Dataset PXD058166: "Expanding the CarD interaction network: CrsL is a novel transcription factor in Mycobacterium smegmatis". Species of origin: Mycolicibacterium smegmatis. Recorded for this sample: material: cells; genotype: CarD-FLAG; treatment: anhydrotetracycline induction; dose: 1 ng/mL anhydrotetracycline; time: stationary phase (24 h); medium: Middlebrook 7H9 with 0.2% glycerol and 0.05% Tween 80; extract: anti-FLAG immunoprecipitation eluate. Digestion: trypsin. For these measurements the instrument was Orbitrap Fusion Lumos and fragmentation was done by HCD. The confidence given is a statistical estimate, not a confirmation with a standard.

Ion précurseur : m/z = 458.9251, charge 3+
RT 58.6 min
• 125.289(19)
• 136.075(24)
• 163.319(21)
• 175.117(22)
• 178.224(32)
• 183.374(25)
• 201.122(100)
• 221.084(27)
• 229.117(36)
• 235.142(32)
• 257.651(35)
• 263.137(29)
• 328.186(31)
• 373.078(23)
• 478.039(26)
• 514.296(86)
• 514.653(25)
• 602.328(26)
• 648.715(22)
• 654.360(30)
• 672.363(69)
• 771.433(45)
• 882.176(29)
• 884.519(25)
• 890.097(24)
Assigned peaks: 175.117: y1, 514.296: y4, 257.651: y4++, 672.363: y6, 771.433: y7, 884.519: y8, 229.117: b2, 328.186: b3, 654.360: y6-H2O, 201.122: a2, 235.142: internal VY-CO, 263.137: internal VY, 136.075: imm Y
Likeliest peptide: DIVYLVASPLER
Certainty: 99%
Next best: none found
PTMs: none
Chemical formula: C63H103N15O19
Explained intensity: 65%
Observed mass: 1373.753 Da
Residues whose order the peaks leave open: D1-I2, A7-S8, P9-E11